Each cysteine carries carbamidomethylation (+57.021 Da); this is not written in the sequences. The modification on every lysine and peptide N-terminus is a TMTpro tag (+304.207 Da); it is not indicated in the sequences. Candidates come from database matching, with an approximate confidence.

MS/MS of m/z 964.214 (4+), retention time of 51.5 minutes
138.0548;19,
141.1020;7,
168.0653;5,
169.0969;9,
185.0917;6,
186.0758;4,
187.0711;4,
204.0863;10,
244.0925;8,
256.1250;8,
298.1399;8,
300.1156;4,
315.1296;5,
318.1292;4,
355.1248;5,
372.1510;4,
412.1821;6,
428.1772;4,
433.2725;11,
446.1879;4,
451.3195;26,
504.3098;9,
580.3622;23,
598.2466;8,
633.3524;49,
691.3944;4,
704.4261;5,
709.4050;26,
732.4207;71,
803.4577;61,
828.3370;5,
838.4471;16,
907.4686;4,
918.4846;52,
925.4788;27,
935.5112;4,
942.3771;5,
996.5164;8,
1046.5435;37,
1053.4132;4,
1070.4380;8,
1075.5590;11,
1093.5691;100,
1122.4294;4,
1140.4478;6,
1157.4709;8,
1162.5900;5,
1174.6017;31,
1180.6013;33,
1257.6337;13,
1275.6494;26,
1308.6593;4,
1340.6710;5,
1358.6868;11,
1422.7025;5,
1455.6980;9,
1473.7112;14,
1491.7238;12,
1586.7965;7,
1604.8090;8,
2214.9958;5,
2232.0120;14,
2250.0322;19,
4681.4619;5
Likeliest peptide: QAEVADQQTTDLPAENGETENQSPASEEEK
ID confidence: secure, 99%
Calculated mass: 3852.8270 Da
Matched intensity: 86%
Residues whose order the peaks leave open: T10-D11, P13-E20
Ions assigned: 451.3195 (y1), 580.3622 (y2), 709.4050 (y3), 838.4471 (y4), 925.4788 (y5), 996.5164 (y6), 1093.5691 (y7), 1180.6013 (y8), 1308.6593 (y9), 1422.7025 (y10), 2250.0322 (y18), 433.2725 (b1), 504.3098 (b2), 633.3524 (b3), 732.4207 (b4), 803.4577 (b5), 918.4846 (b6), 1046.5435 (b7), 1174.6017 (b8), 1275.6494 (b9), 1491.7238 (b11), 1604.8090 (b12), 691.3944 (y3-H2O), 907.4686 (y5-H2O), 1075.5590 (y7-H2O), 1162.5900 (y8-H2O), 2232.0120 (y18-H2O), 1257.6337 (b9-H2O), 1358.6868 (b10-H2O), 1473.7112 (b11-H2O), 1586.7965 (b12-H2O), 704.4261 (a4), 141.1020 (internal PA-CO), 169.0969 (internal PA), 185.0917 (internal SP), 187.0711 (internal AD), 244.0925 (internal DQ), 298.1399 (internal PAE), 315.1296 (internal ADQ), 318.1292 (internal TTD), 372.1510 (internal DQQ), 412.1821 (internal PAEN), 446.1879 (internal QTTD), 598.2466 (internal PAENGE)

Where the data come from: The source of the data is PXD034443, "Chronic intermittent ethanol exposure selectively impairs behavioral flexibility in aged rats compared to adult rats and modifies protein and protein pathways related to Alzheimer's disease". The sample comes from Rattus norvegicus. The sample: material: hippocampus; time: young adult (8 weeks old at start); tmt mix: ethanol gavage and water gavage rats; fraction: 22. Digestion: trypsin. Which instrument? Q Exactive HF.